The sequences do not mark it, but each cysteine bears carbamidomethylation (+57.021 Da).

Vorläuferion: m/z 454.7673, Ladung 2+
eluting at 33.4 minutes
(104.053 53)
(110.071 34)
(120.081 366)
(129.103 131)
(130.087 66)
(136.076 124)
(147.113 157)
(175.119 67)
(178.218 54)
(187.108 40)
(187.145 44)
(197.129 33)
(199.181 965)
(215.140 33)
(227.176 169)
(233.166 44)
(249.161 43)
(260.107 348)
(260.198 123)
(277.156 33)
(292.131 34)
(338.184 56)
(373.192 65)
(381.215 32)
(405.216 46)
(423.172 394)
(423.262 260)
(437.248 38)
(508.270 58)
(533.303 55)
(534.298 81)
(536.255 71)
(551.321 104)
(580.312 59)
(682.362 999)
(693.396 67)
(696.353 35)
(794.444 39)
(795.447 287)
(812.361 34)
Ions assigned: {"147.113": "y1 +K", "260.198": "y2 +L", "423.262": "y3 +Y", "551.321": "y4 +Q", "682.362": "y5 +M", "795.447": "y6 +I", "227.176": "b2 +LI", "129.103": "y1-18", "130.087": "y1-17", "534.298": "y4-17", "199.181": "a2", "249.161": "int YL-28", "260.107": "int MQ", "277.156": "int YL", "292.131": "int QY", "373.192": "int IMQ", "405.216": "int QYL", "423.172": "int MQY", "536.255": "int IMQY", "104.053": "M immonium", "136.076": "Y immonium"}
Peptide candidates:
- LIMQYLK	high
Elemental formula: C43H73N9O10S; Mass error: -0.1 ppm; Intensity explained: 79%; Bond coverage: 6 of 6; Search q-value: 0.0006; Protein's organism: Homo sapiens; Order not fixed by the main ion series: none

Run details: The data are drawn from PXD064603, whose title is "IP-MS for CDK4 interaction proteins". The sample was prepared from Homo sapiens. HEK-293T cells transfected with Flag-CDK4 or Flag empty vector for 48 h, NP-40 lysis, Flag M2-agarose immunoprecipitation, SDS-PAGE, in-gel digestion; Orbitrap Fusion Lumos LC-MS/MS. Experimental condition: strain: HEK-293T; material: cells; genotype: Flag empty vector; treatment: anti-Flag immunoprecipitation; time: 48 h after transfection; extract: Flag M2-agarose pull-down, SDS-PAGE. Proteolysis was carried out with trypsin. Tandem mass spectra were obtained on Orbitrap Fusion Lumos by means of HCD fragmentation.